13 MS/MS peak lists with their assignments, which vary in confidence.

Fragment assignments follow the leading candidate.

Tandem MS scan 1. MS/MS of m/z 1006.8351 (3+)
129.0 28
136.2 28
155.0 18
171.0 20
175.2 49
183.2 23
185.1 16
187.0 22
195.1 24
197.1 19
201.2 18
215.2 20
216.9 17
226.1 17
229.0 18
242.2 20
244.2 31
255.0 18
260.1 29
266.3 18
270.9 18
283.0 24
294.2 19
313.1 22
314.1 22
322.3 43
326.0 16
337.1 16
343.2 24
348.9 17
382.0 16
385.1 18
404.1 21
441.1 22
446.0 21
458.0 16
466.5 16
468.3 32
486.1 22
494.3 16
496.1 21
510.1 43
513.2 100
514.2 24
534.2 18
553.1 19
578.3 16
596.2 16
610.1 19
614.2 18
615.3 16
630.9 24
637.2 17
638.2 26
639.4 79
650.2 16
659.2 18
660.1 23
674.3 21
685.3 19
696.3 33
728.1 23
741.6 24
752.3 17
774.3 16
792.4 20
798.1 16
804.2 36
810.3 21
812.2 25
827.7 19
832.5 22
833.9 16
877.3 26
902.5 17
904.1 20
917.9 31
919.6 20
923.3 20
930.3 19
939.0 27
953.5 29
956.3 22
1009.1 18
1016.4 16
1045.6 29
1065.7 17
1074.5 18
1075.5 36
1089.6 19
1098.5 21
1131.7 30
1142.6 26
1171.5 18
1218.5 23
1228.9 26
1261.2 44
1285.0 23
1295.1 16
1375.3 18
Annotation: none made
Likeliest peptide: unidentified

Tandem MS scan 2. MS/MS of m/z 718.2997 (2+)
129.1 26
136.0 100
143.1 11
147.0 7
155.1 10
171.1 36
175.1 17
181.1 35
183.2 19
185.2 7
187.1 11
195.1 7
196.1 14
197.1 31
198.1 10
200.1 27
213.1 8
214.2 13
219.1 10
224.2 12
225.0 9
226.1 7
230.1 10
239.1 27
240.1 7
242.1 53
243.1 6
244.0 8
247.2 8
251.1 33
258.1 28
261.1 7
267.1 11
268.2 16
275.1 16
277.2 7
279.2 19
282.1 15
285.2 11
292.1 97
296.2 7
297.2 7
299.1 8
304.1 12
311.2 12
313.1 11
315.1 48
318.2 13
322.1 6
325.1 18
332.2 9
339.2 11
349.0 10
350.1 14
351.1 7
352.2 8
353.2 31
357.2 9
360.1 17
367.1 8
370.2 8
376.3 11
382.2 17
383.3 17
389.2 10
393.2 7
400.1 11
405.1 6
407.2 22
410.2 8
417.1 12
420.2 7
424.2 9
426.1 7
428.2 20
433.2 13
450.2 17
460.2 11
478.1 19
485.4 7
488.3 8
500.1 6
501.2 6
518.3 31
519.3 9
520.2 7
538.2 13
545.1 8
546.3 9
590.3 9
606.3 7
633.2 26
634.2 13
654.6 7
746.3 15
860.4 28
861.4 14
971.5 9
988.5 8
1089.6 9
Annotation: 136.0 Imm-Y | 175.1 y1 | 239.1 a2 | 267.1 b2 | 304.1 y2 | 350.1 b3-H3PO4 | 400.1 y3-NH3 | 417.1 y3 | 420.2 a3 | 478.1 b4-H3PO4 | 500.1 y4-H2O | 501.2 y4-NH3 | 518.3 y4 | 519.3 y4 iso1 | 633.2 y5 | 634.2 y5 iso1 | 746.3 y6 | 860.4 y7 | 861.4 y7 iso1 | 971.5 y8-NH3 | 988.5 y8
Likeliest peptide: CYT[Phospho]QNIDTLER
Reliability: highly likely
Explained intensity: 26%
Bonds covered: 9 of 10
Source protein: NAD-dependent protein deacetylase sirtuin-2 (Sirt2, Q5RJQ4)
Residues: 127-137
Order not shown by the fragments: C1-Y2

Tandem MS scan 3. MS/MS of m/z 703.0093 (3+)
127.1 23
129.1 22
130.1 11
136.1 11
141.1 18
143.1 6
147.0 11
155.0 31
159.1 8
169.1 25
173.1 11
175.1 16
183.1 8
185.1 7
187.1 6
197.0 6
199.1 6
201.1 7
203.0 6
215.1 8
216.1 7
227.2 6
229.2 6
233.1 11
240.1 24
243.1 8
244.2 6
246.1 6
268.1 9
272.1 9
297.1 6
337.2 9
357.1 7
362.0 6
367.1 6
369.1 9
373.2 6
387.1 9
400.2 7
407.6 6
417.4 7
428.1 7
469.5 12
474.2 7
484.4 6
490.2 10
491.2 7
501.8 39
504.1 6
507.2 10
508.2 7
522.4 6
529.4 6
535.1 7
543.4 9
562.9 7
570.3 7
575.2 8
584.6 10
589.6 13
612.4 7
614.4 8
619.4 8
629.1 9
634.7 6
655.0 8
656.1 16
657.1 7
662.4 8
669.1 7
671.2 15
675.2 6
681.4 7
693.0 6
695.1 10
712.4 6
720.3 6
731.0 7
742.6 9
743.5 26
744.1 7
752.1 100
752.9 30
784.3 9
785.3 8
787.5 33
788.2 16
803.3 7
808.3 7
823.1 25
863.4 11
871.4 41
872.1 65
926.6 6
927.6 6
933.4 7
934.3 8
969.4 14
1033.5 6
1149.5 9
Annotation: 127.1 a2 | 155.0 b2 | 159.1 Imm-W | 175.1 y1 | 240.1 a3 | 268.1 b3 | 337.2 a4 | 387.1 b9++ | 490.2 y3 | 501.8 y13-H3PO4+++ or y12+++ | 507.2 b6 | 655.0 y11-H3PO4++ | 743.5 y12-H2O++ | 752.1 y13-H3PO4++ or y12++ | 784.3 y6-H3PO4 | 787.5 y14-H3PO4++ | 823.1 y15-H3PO4++ | 872.1 y15++ | 1149.5 y8-H2O
Likeliest peptide: GPLPAAPPAAPERQPS[Phospho]WER
Reliability: almost certain
Explained intensity: 38%
Bonds covered: 7 of 18
Source protein: Reticulon-4 (Rtn4, Q9JK11)
Residues: 92-110
Order not shown by the fragments: G1-P2, P7-A9, A10-S16, W17-E18

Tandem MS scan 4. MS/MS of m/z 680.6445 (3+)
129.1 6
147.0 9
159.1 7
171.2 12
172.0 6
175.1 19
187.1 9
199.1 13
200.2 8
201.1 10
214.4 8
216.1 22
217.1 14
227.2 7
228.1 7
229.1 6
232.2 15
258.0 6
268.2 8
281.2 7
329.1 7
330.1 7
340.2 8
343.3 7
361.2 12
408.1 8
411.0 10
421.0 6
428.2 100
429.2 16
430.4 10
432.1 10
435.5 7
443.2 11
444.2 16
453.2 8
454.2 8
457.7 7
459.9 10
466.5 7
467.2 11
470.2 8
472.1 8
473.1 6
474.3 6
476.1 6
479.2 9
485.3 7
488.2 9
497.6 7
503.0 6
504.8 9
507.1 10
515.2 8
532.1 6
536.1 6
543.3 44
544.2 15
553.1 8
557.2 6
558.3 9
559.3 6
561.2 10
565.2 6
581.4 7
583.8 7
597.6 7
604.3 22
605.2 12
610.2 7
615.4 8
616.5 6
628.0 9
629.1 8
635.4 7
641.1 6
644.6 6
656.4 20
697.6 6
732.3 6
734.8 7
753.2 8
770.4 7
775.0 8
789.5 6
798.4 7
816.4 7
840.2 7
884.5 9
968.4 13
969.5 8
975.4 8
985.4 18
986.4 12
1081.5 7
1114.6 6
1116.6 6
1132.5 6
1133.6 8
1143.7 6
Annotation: none made
Likeliest peptide: unassigned

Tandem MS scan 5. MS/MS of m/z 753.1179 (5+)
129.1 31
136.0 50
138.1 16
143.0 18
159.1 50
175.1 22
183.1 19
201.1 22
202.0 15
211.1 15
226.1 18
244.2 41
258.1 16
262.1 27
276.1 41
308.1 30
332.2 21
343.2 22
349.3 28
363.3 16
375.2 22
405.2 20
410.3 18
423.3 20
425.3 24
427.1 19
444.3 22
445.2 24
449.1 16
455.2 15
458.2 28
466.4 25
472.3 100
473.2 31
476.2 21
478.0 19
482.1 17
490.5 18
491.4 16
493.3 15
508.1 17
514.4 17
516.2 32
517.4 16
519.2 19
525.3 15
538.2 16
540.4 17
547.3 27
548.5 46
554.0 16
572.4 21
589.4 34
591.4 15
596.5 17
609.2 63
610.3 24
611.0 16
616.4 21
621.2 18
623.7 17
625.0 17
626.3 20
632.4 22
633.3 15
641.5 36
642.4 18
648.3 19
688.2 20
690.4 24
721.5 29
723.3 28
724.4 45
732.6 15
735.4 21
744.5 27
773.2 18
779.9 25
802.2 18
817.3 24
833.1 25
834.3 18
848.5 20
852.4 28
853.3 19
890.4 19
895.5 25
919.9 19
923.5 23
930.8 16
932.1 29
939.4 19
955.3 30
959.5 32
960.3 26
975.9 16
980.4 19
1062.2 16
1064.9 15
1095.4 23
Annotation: 136.0 Imm-Y | 159.1 Imm-W | 175.1 y1 | 262.1 y2 | 308.1 b3 | 375.2 y3 | 445.2 b4 | 458.2 b8++ | 472.3 y4 | 473.2 y4 iso1 | 516.2 b9++ | 548.5 y9++ | 609.2 y5 | 610.3 y5 iso1 | 641.5 y10++ | 724.4 y6 | 817.3 b8-H3PO4 | 852.4 y7 | 853.3 y7 iso1 | 930.8 b16++ | 939.4 b17-H3PO4++ | 980.4 y8
Likeliest peptide: IGHHSTS[Phospho]DDS[Phospho]SAYRSVDEVNYWDKQDHPISR
Reliability: less likely
Alternatives: IGHHSTSDDSS[Phospho]AYRS[Phospho]VDEVNYWDKQDHPISR - less likely; IGHHSTS[Phospho]DDSSAYRS[Phospho]VDEVNYWDKQDHPISR - less likely; IGHHSTS[Phospho]DDSS[Phospho]AYRSVDEVNYWDKQDHPISR - less likely

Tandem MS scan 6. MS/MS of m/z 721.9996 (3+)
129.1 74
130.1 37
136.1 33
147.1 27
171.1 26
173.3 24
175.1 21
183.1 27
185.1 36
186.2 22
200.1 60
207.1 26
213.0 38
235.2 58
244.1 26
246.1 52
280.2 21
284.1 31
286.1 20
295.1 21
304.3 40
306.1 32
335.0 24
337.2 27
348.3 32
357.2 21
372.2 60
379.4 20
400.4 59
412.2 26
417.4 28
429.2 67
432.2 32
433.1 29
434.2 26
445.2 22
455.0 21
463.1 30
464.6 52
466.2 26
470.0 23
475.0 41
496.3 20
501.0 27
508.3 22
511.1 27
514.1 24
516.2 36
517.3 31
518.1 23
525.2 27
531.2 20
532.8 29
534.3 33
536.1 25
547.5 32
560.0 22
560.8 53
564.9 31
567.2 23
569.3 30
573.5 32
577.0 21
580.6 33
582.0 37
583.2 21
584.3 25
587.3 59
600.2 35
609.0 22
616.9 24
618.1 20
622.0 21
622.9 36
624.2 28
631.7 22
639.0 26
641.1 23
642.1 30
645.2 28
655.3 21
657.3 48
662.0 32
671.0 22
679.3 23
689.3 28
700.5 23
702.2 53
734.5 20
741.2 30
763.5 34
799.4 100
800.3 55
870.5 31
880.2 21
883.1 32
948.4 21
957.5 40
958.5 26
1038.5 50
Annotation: 129.1 y1-H2O | 147.1 y1 | 183.1 b2-NH3 | 200.1 b2 | 372.2 y3 | 412.2 y4-NH3 | 429.2 y4 | 516.2 y5 | 534.3 b6-H3PO4 | 587.3 y6 | 689.3 p-H3PO4+++ | 702.2 y7 | 799.4 y8 | 800.3 y8 iso1 | 870.5 y9 | 957.5 y10 | 958.5 y10 iso1
Likeliest peptide: AKPS[Phospho]PAPS[Phospho]PTISAPDASGPQK
Reliability: more likely than not
Alternatives: AKPSPAPS[Phospho]PT[Phospho]ISAPDASGPQK - less likely; AKPS[Phospho]PAPSPT[Phospho]ISAPDASGPQK - less likely
Source protein: Peroxisomal biogenesis factor 19 (Pex19, Q9QYU1)
Residues: 32-52

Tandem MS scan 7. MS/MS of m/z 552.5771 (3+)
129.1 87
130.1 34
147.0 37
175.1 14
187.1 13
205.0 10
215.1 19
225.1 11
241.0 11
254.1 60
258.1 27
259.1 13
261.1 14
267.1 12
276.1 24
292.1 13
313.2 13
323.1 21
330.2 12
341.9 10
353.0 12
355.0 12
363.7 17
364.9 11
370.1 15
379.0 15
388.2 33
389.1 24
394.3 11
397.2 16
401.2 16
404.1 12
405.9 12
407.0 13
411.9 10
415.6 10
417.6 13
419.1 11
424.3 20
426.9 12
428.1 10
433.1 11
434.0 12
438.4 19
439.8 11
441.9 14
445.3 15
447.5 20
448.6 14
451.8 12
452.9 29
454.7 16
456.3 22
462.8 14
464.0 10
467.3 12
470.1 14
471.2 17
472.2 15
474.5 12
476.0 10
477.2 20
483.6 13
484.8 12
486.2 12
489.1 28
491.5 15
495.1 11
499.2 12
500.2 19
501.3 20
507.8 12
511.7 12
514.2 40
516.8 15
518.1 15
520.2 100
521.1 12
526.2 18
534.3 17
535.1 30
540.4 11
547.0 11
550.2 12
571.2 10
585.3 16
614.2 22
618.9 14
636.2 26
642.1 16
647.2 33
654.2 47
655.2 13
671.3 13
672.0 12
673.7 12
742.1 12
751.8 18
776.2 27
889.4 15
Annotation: 129.1 a1 or y1-H2O | 147.0 y1 | 254.1 b2 | 258.1 y2-H2O | 276.1 y2 | 323.1 b3-H3PO4 | 404.1 b3-NH3 | 500.2 y4-H2O | 520.2 p-H3PO4+++ | 647.2 y5 | 654.2 b6-H3PO4 | 655.2 b6-H3PO4 iso1
Likeliest peptide: RPS[Phospho]ESDKEEELEK
Reliability: more likely than not
Alternatives: RPSES[Phospho]DKEEELEK - less likely
Source protein: A-kinase anchor protein 12 (Akap12, Q5QD51)
Residues: 612-624

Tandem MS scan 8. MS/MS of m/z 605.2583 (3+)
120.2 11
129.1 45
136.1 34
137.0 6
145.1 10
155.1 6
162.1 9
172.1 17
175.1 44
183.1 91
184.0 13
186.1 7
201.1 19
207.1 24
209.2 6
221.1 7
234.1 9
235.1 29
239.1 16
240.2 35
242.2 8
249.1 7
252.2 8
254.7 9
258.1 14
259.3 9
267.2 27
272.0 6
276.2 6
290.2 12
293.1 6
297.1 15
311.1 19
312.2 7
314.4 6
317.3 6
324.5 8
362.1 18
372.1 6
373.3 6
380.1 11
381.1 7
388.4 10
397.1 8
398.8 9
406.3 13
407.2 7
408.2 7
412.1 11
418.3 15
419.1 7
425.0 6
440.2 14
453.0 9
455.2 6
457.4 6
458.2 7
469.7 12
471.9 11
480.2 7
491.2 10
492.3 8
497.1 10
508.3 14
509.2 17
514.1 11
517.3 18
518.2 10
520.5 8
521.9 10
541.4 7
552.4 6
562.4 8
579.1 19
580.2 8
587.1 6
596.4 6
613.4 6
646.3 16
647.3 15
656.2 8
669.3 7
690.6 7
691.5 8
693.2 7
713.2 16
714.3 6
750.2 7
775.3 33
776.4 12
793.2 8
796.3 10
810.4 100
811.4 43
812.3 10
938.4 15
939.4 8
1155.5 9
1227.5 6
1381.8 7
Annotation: 175.1 y1 | 239.1 a2 | 249.1 b2-H2O | 254.7 b4++ | 267.2 b2 | 272.0 y2-H2O | 290.2 y2 | 362.1 b3-H2O | 380.1 b3 | 388.4 y6++ | 398.8 b7++ | 418.3 y3 | 480.2 a4 | 491.2 b4-NH3 | 508.3 b4 | 517.3 y4 | 579.1 b5 | 580.2 b5 iso1 | 646.3 y5 | 693.2 b6 | 775.3 y6 | 776.4 y6 iso1 | 796.3 b7
Likeliest peptide: HELQANCY[Phospho]EEVKDR
Reliability: almost certain
Explained intensity: 25%
Bonds covered: 12 of 13
Source protein: Cofilin-1 (Cfl1, P45592)
Residues: 133-146
Order not shown by the fragments: H1-E2

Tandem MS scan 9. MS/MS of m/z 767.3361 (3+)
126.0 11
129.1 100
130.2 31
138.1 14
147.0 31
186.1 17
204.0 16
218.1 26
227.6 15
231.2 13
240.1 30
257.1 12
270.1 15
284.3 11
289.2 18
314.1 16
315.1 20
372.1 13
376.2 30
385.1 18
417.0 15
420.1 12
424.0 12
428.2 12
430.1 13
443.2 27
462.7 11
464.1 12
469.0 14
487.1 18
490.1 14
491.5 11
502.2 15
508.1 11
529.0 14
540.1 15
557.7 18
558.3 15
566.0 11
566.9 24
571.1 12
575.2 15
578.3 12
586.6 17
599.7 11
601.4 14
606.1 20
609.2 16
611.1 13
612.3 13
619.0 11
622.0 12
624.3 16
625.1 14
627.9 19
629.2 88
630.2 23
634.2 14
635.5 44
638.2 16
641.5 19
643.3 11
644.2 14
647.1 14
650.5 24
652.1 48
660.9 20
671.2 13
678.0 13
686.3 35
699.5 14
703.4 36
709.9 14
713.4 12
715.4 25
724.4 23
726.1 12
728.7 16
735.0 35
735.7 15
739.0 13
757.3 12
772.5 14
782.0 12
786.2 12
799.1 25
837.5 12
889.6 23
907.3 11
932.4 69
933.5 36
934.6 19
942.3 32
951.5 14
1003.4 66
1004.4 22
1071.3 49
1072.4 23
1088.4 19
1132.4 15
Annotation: 129.1 y1-H2O | 147.0 y1 | 186.1 b2 | 218.1 y2 | 289.2 y3 | 315.1 b3 or b7++ | 372.1 b4 | 376.2 y4 | 540.1 b6-H2O | 606.1 y6 | 629.2 b7 | 630.2 b7 iso1 | 635.5 b13++ | 726.1 b8 | 735.0 p-H3PO4+++ | 907.3 y18++ | 932.4 y10-H3PO4 | 933.5 y10-H3PO4 iso1 | 942.3 b10 | 1071.3 b11 | 1072.4 b11 iso1
Likeliest peptide: KGEGDAAPSEEKAGS[Phospho]AETESAAK
Reliability: about even
Alternatives: KGEGDAAPSEEKAGSAET[Phospho]ESAAK - less likely
Source protein: Neuromodulin (Gap43, P07936)
Residues: 114-136

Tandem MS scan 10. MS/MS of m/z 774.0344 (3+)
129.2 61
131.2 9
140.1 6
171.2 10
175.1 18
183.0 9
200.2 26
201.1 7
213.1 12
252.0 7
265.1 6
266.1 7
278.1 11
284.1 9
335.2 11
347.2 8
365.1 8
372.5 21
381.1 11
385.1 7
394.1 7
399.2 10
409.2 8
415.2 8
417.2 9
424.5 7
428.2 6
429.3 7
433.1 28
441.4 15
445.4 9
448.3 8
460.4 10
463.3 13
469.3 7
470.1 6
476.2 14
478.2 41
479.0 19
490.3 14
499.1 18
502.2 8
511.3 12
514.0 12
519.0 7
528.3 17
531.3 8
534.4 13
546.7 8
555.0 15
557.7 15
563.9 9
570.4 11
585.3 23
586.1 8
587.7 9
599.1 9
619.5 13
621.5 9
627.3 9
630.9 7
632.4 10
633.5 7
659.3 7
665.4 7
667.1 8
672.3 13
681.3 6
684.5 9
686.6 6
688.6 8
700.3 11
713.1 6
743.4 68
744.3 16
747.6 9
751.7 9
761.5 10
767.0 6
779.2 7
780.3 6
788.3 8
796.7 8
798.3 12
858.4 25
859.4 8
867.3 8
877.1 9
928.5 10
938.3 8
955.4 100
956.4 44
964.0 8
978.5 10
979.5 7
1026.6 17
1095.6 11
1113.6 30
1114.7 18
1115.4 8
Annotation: 175.1 y1 | 200.2 b2 | 365.1 b7++ | 448.3 b9-H3PO4++ | 463.3 b5-H3PO4 | 478.2 y9++ | 511.3 y4-NH3 | 514.0 y10++ | 528.3 y4 | 534.4 b6-H3PO4 | 557.7 y11++ or y16-H2O+++ | 585.3 y5 | 586.1 y5 iso1 | 632.4 b6 | 672.3 y6 | 713.1 y14++ | 743.4 y7 | 744.3 y7 iso1 | 747.6 y15-H3PO4++ | 798.3 b8-H3PO4 | 858.4 y8 | 955.4 y9 | 956.4 y9 iso1 | 1026.6 y10 | 1113.6 y11 | 1114.7 y11 iso1
Likeliest peptide: AKPS[Phospho]PAPS[Phospho]PTISAPDASGPQKR
Reliability: highly likely
Explained intensity: 44%
Bonds covered: 13 of 21
Source protein: Peroxisomal biogenesis factor 19 (Pex19, Q9QYU1)
Residues: 32-53
Order not shown by the fragments: A1-K2, P3-A6, P9-I11, P19-K21

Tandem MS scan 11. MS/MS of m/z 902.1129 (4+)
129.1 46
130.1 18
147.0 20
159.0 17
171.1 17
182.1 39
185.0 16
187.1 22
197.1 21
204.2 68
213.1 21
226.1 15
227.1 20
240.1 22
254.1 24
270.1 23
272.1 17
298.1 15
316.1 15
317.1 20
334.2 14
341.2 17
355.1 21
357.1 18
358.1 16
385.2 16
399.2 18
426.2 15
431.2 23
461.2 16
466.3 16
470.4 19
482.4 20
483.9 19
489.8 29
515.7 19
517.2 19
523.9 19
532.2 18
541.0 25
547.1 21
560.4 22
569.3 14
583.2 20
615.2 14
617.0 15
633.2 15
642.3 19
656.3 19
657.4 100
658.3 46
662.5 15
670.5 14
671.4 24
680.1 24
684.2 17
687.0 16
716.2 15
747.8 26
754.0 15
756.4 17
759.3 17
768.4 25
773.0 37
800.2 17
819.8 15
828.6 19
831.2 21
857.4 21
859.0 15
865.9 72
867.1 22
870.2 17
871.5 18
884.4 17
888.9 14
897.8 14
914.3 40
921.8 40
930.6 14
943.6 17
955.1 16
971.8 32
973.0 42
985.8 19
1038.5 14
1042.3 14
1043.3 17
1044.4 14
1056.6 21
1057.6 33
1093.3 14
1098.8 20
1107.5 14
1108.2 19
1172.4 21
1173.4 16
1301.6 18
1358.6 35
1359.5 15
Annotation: none made
Likeliest peptide: unassigned

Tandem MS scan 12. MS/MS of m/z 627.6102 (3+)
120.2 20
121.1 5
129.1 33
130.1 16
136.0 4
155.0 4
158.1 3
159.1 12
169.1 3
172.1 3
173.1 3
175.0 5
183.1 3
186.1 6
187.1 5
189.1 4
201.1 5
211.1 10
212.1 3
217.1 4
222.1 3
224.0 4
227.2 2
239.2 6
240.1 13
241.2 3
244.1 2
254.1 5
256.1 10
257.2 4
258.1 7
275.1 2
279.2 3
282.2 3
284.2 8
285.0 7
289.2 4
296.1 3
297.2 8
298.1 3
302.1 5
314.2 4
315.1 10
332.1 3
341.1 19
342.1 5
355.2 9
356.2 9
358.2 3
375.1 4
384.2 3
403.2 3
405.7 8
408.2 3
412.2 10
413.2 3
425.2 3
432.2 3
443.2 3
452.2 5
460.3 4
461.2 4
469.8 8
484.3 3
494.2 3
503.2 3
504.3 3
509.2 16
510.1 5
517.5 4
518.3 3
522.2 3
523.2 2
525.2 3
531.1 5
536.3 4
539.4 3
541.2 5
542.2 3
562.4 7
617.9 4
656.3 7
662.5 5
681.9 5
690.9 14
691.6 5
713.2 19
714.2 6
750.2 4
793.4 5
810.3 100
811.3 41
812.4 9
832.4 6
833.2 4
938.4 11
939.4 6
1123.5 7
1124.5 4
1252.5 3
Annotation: 136.0 Imm-Y | 159.1 Imm-W | 175.0 y1 | 217.1 b2-H3PO4 | 289.2 y3 | 315.1 b2 or b5++ | 356.2 y10+++ | 403.2 b3-H3PO4 | 405.7 y8++ | 452.2 y4 | 469.8 y9++ | 509.2 y5 | 510.1 y5 iso1 | 656.3 y6 | 690.9 y14++ | 713.2 y7 | 714.2 y7 iso1 | 810.3 y8 | 811.3 y8 iso1 | 938.4 y9 | 939.4 y9 iso1 | 1123.5 y11 | 1124.5 y11 iso1 | 1252.5 y12
Likeliest peptide: FS[Phospho]WGAEGQKPGFGYGGR
Reliability: almost certain
Explained intensity: 43%
Bonds covered: 12 of 16
Source protein: Myelin basic protein (Mbp, P02688)
Residues: 138-154
Order not shown by the fragments: F1-W3, G4-A5

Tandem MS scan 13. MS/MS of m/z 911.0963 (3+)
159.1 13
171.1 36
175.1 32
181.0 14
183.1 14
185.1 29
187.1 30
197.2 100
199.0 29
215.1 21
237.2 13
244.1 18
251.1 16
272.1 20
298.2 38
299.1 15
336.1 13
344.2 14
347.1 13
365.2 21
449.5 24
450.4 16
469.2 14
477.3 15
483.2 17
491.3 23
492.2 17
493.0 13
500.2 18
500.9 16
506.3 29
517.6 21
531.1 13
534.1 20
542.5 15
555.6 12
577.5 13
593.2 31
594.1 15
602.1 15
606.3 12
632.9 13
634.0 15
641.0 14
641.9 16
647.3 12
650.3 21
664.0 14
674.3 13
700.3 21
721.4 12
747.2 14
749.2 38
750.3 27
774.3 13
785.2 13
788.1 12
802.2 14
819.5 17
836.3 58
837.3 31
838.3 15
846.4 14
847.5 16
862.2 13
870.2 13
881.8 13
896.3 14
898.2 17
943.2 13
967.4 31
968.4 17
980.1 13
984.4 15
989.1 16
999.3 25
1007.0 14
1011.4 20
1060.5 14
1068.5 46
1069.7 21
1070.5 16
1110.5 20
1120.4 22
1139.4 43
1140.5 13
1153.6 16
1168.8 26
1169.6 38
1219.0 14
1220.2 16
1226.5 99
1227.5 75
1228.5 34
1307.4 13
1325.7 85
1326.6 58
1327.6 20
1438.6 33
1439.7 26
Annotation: 175.1 y1 | 187.1 a2 | 197.2 b2-H2O | 215.1 b2 | 298.2 b3-H3PO4 | 492.2 y4 | 593.2 y5 | 594.1 y5 iso1 | 647.3 b11++ | 674.3 y6-H2O | 749.2 y7 | 836.3 y8 | 837.3 y8 iso1 | 943.2 b18-H3PO4++ | 967.4 y9 | 968.4 y9 iso1 | 1011.4 b19-H2O++ | 1068.5 y10 | 1120.4 b21++ or y21++ | 1139.4 y11 | 1140.5 y11 iso1 | 1168.8 y22++ | 1226.5 y12 | 1227.5 y12 iso1 | 1325.7 y13 | 1326.6 y13 iso1 | 1438.6 y14 | 1439.7 y14 iso1
Likeliest peptide: LTT[Phospho]PTYGDLNHLVSATMSGVTTCLR
Reliability: more likely than not
Alternatives: LT[Phospho]TPTYGDLNHLVSATMSGVTTCLR - less likely; LTTPT[Phospho]YGDLNHLVSATMSGVTTCLR - less likely

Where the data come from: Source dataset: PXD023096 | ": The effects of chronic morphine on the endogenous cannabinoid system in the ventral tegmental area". The sample is from Rattus norvegicus. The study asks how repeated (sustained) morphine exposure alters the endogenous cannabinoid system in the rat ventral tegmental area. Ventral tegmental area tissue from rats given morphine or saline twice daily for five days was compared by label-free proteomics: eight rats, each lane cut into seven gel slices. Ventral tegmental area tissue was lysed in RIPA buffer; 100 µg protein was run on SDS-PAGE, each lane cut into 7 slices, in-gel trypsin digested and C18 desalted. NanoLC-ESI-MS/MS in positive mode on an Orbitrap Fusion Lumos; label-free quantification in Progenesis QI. The instrument in this experiment was Orbitrap Fusion Lumos. Fragment masses are of low resolution, good to about 0.5 m/z.